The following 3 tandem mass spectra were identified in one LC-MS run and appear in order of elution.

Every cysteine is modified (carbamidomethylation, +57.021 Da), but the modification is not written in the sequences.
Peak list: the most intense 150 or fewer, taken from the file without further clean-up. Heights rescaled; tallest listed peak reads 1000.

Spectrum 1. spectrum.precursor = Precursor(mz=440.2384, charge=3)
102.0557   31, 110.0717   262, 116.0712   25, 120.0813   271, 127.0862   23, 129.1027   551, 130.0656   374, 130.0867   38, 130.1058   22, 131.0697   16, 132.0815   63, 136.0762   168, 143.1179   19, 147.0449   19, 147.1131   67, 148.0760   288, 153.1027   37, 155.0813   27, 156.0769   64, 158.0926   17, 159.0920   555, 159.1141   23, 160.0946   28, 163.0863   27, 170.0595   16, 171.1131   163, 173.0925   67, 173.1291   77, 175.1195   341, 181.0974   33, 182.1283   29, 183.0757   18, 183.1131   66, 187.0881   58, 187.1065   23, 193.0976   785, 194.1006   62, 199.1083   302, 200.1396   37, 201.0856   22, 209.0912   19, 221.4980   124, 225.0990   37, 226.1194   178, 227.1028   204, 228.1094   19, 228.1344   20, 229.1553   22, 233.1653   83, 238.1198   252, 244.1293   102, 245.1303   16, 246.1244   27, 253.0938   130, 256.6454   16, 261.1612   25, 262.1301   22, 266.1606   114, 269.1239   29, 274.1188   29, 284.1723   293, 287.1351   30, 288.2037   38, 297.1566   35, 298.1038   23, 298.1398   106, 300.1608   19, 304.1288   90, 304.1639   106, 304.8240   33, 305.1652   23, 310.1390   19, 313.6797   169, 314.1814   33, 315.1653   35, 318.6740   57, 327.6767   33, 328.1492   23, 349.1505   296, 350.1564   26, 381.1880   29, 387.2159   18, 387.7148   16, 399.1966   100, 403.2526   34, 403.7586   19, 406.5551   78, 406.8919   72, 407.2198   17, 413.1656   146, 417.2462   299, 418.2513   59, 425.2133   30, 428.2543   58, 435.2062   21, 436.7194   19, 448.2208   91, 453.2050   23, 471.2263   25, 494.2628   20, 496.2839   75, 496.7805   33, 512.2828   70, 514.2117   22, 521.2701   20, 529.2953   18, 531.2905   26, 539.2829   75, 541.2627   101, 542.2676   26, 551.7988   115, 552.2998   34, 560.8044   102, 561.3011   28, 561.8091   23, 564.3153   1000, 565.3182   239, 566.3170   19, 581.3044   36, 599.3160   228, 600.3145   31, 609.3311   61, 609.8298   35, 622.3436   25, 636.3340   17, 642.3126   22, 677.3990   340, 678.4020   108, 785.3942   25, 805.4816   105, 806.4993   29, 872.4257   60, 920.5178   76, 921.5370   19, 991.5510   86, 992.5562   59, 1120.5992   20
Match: TPEADKIFLER - confident, 99%
Precursor error: +0.4 ppm | Explained intensity: 38% | Order not shown by the fragments: none
Fragment annotation: 102.0557 -> imm(E); 120.0813 -> imm(F); 158.0926 -> y1-NH3; 171.1131 -> a2; 175.1195 -> y1; 181.0974 -> b2-H2O; 199.1083 -> b2; 287.1351 -> y2-NH3; 298.1398 -> int PEA; 300.1608 -> a3; 304.1639 -> y2; 305.1652 -> y2 13C; 310.1390 -> b3-H2O; 315.1653 -> int ADK; 328.1492 -> b3; 403.2526 -> y6(2+); 406.5551 -> y10(3+); 406.8919 -> y10(3+) 13C; 413.1656 -> int PEAD; 417.2462 -> y3; 418.2513 -> y3 13C; 428.2543 -> int ADKI; 496.2839 -> y8(2+); 514.2117 -> b5; 541.2627 -> int PEADK; 542.2676 -> int PEADK 13C; 551.7988 -> y9-H2O(2+); 552.2998 -> y9-H2O(2+) 13C; 560.8044 -> y9(2+); 561.3011 -> y9(2+) 13C; 564.3153 -> y4; 565.3182 -> y4 13C; 566.3170 -> y4 13C2; 609.3311 -> y10(2+); 609.8298 -> y10(2+) 13C; 642.3126 -> b6; 677.3990 -> y5; 678.4020 -> y5 13C; 920.5178 -> y7; 991.5510 -> y8; 992.5562 -> y8 13C; 1120.5992 -> y9

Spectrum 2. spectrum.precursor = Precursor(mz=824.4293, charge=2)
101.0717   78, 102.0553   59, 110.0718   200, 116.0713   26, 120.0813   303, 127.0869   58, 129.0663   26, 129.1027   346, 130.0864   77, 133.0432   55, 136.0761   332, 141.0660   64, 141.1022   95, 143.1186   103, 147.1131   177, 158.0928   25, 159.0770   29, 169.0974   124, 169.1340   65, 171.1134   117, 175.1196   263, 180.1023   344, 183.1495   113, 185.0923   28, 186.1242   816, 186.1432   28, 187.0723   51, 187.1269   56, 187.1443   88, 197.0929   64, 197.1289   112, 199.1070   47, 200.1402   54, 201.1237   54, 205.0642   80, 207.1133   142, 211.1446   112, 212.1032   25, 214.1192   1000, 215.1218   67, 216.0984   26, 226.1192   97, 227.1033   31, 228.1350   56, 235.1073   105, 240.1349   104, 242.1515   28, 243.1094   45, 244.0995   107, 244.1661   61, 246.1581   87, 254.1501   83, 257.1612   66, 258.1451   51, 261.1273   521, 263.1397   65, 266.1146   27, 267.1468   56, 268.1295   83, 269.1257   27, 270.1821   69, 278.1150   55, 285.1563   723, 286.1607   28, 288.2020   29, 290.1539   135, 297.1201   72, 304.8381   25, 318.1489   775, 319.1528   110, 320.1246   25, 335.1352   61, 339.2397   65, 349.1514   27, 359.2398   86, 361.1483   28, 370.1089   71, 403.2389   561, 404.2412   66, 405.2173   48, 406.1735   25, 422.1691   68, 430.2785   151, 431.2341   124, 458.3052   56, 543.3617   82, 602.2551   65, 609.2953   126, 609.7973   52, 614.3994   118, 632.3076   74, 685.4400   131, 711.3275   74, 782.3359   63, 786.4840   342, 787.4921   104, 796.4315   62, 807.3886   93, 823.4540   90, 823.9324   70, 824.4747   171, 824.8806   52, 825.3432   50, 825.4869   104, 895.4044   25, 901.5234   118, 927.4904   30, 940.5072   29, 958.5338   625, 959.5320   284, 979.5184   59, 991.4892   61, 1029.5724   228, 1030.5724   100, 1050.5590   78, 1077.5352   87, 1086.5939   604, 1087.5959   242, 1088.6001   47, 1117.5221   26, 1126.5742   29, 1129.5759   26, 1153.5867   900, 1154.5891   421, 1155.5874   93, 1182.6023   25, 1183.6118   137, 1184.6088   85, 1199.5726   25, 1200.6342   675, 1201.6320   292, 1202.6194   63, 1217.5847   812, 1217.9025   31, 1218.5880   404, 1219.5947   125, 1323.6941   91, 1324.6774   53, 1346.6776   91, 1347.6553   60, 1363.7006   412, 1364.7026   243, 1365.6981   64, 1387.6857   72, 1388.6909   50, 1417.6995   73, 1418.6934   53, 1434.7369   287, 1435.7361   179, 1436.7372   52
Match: NVAYNGAGDTAALALAR - confident, 99%
Precursor error: +3.9 ppm | Explained intensity: 48% | Source protein: NLR family member X1 (NLRX1, Q86UT6) | Location: 841-857 | Order not shown by the fragments: N1-V2, G8-D9
Fragment annotation: 101.0717 -> int GA-CO; 129.0663 -> int GA; 136.0761 -> imm(Y); 143.1186 -> int VA-CO; 158.0928 -> y1-NH3; 171.1134 -> int VA; 175.1196 -> y1; 186.1242 -> a2; 187.1269 -> a2 13C; 197.0929 -> b2-NH3; 207.1133 -> int AY-CO; 214.1192 -> b2; 215.1218 -> b2 13C; 235.1073 -> int AY; 243.1094 -> int NGA; 246.1581 -> y2; 257.1612 -> a3; 267.1468 -> b3-H2O; 268.1295 -> b3-NH3; 278.1150 -> int YN; 285.1563 -> b3; 286.1607 -> b3 13C; 335.1352 -> int YNG; 349.1514 -> int AYN; 359.2398 -> y3; 406.1735 -> int AYNG; 430.2785 -> y4; 543.3617 -> y5; 602.2551 -> b6-NH3; 614.3994 -> y6; 685.4400 -> y7; 786.4840 -> y8; 787.4921 -> y8 13C; 958.5338 -> y10; 959.5320 -> y10 13C; 1029.5724 -> y11; 1030.5724 -> y11 13C; 1086.5939 -> y12; 1087.5959 -> y12 13C; 1088.6001 -> y12 13C2; 1183.6118 -> y13-NH3; 1184.6088 -> y13-NH3 13C; 1200.6342 -> y13; 1201.6320 -> y13 13C; 1346.6776 -> y14-NH3; 1363.7006 -> y14; 1364.7026 -> y14 13C; 1365.6981 -> y14 13C2; 1417.6995 -> y15-NH3; 1418.6934 -> y15-NH3 13C; 1434.7369 -> y15; 1435.7361 -> y15 13C; 1436.7372 -> y15 13C2

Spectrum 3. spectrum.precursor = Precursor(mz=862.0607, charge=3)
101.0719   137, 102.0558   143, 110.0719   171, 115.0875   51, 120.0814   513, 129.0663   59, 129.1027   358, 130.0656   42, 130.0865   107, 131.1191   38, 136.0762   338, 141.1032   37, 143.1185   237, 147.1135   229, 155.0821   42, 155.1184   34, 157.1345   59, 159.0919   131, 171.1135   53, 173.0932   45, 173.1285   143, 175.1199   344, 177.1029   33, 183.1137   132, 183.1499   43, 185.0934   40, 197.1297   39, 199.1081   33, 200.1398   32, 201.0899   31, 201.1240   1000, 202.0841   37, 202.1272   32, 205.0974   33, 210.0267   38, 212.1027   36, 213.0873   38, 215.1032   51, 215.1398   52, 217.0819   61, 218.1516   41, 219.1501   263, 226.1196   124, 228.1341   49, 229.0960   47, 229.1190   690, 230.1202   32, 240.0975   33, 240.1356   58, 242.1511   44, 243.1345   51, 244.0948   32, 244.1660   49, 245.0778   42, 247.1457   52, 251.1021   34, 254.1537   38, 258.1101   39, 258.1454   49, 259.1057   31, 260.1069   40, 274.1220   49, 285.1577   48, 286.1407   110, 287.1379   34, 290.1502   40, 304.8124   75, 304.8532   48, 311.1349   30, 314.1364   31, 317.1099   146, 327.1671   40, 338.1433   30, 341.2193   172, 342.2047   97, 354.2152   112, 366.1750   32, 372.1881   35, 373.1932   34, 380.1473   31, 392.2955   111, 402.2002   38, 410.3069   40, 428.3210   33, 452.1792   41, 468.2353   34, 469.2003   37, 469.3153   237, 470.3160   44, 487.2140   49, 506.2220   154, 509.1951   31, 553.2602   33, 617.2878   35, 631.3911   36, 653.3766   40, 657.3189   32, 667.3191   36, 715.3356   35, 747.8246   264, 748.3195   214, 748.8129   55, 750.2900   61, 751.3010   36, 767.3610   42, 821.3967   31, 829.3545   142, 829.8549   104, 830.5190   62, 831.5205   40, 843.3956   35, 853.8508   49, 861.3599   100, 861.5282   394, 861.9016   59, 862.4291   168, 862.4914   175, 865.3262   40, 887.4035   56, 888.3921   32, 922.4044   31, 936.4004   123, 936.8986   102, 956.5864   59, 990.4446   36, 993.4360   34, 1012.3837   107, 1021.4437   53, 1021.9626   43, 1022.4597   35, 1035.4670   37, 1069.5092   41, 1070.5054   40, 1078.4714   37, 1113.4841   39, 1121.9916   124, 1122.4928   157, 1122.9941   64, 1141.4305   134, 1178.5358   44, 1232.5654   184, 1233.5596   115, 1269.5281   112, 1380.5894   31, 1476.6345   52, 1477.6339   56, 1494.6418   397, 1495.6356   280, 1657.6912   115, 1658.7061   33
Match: DLLSNGIDVYPQKEFDEDSEDR - confident, 99%
Precursor error: -0.4 ppm | Explained intensity: 53% | Source protein: Septin-9 (SEPTIN9, Q9UHD8) | Location: 464-485 | Order not shown by the fragments: D1-L2, G6-I7, D8-V9, P11-Q12, E17-D18, S19-E20
Fragment annotation: 101.0719 -> imm(Q); 102.0558 -> imm(E); 120.0814 -> imm(F); 136.0762 -> imm(Y); 143.1185 -> int GI-CO; 171.1135 -> int GI; 175.1199 -> y1; 201.0899 -> y3-H2O(2+); 201.1240 -> a2; 202.0841 -> int SN; 202.1272 -> a2 13C; 215.1032 -> int DV; 217.0819 -> int SE; 226.1196 -> int PQ; 229.1190 -> b2; 230.1202 -> b2 13C; 240.1356 -> int KE-H2O; 245.0778 -> int DE; 258.1454 -> int KE; 259.1057 -> int SNG; 285.1577 -> int NGI; 286.1407 -> int GID; 290.1502 -> y2; 342.2047 -> b3; 354.2152 -> int PQK; 372.1881 -> int LSNG; 506.2220 -> y4; 747.8246 -> y12(2+); 748.3195 -> y12(2+) 13C; 750.2900 -> y6; 829.3545 -> y13(2+); 829.8549 -> y13(2+) 13C; 865.3262 -> y7; 936.4004 -> y15(2+); 936.8986 -> y15(2+) 13C; 1012.3837 -> y8; 1021.4437 -> y17(2+); 1078.4714 -> y18(2+); 1113.4841 -> y19-NH3(2+); 1121.9916 -> y19(2+); 1122.4928 -> y19(2+) 13C; 1122.9941 -> y19(2+) 13C2; 1141.4305 -> y9; 1178.5358 -> y20(2+); 1269.5281 -> y10; 1476.6345 -> y12-H2O; 1477.6339 -> y12-NH3; 1494.6418 -> y12; 1495.6356 -> y12 13C; 1657.6912 -> y13; 1658.7061 -> y13 13C

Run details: Sampled organism(s): Homo sapiens. Recorded for this sample: material: liver tissue; method: LC-MS/MS, Q Exactive HF. Fragmentation used: HCD.